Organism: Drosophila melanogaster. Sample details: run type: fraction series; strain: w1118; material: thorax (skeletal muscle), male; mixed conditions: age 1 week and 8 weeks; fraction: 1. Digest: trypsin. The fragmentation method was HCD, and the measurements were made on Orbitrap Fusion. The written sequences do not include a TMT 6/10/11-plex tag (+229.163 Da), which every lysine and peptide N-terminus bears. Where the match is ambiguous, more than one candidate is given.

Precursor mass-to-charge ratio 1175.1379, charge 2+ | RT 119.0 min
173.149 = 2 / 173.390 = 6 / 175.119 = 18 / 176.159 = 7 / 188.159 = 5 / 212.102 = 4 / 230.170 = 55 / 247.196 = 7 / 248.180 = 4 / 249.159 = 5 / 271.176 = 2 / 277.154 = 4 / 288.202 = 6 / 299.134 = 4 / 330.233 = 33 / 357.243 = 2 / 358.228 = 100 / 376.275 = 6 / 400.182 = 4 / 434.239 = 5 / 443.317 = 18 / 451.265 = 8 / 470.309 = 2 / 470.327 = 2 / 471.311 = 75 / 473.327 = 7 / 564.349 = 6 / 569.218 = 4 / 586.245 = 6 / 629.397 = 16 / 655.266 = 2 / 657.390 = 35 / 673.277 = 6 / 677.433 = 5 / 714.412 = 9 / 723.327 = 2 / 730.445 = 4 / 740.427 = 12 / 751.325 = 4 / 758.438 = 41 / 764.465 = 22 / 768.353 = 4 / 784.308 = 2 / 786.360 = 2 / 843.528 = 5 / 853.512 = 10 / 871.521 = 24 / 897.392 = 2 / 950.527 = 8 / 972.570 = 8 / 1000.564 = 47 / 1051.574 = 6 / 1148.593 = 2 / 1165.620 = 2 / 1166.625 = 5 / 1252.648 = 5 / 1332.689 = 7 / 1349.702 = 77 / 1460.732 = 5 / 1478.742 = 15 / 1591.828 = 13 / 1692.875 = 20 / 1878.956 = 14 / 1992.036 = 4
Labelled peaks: [(358.228, "b1"), (1349.702, "y12"), (471.311, "b2"), (230.170, "cleaved tag"), (1000.564, "b6"), (758.438, "b4"), (657.390, "b3"), (330.233, "a1"), (871.521, "b5"), (764.465, "y6"), (1692.875, "y15"), (175.119, "y1"), (443.317, "a2"), (629.397, "a3"), (1478.742, "y13"), (1878.956, "y16"), (1591.828, "y14"), (740.427, "b4-H2O"), (853.512, "b5-H2O"), (451.265, "y3"), (972.570, "a6"), (950.527, "y8"), (586.245, "internal-PSNTGE"), (564.349, "y4"), (1051.574, "y9"), (288.202, "y2"), (677.433, "y5"), (1460.732, "y13-H2O"), (1166.625, "precursor-NH3++"), (843.528, "a5"), (249.159, "internal-IY-CO"), (1252.648, "y11"), (434.239, "y3-NH3"), (1992.036, "y17"), (299.134, "internal-PSN"), (277.154, "internal-IY"), (730.445, "a4"), (400.182, "internal-PSNT"), (271.176, "y2-NH3"), (1148.593, "y10-NH3"), (1165.620, "y10")]
Possible sequences:
1. QLWTLEPSNTGESIIYLR [99%]
Formula: C104[13C]4H170N25[15N]O32
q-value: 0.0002
From protein: Protein singed (sn, Q24524)
Neutral mass: 2348.261 Da
Order not fixed by the main ion series: G11-E12